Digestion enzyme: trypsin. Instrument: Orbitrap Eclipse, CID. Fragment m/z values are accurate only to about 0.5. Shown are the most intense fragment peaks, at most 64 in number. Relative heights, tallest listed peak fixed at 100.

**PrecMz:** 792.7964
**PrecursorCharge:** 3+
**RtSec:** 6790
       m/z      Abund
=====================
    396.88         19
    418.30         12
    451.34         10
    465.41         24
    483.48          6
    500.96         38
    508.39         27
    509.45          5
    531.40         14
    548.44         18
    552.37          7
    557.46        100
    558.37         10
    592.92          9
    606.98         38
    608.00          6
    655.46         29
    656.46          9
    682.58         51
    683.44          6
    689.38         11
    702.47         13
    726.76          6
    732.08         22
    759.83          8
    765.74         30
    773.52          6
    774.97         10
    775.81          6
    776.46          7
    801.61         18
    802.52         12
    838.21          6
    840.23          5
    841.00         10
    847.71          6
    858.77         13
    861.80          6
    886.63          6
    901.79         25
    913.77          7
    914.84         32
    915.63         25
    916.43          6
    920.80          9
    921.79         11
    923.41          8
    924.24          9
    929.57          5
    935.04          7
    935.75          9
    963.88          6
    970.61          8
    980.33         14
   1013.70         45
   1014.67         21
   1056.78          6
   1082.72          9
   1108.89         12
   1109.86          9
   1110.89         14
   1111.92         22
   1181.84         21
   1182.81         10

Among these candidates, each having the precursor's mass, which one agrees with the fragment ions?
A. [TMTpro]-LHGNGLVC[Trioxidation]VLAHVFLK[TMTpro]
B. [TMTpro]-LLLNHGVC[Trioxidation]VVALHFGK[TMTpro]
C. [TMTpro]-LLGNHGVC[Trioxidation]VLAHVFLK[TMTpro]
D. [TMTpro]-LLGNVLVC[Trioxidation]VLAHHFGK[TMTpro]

Answer: D ([TMTpro]-LLGNVLVC[Trioxidation]VLAHHFGK[TMTpro]). Matched b and y ions by option: 6 for A, 11 for B, 9 for C and 23 for D.

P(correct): 85%
Fragment matches: 451.34 -> y1, 508.39 -> y2, 655.46 -> y3, 396.88 -> y4²⁺, 929.57 -> y5, 465.41 -> y5²⁺, 500.96 -> y6²⁺, 557.46 -> y7²⁺, 606.98 -> y8²⁺, 682.58 -> y9²⁺, 732.08 -> y10²⁺, 838.21 -> y12²⁺, 923.41 -> y14²⁺, 980.33 -> y15²⁺, 418.30 -> b1, 531.40 -> b2, 702.47 -> b4, 801.61 -> b5, 1013.70 -> b7, 861.80 -> b13²⁺, 935.04 -> b14²⁺, 773.52 -> a5, 509.45 -> y2 M+1, 656.46 -> y3 M+1, 1014.67 -> b7 M+1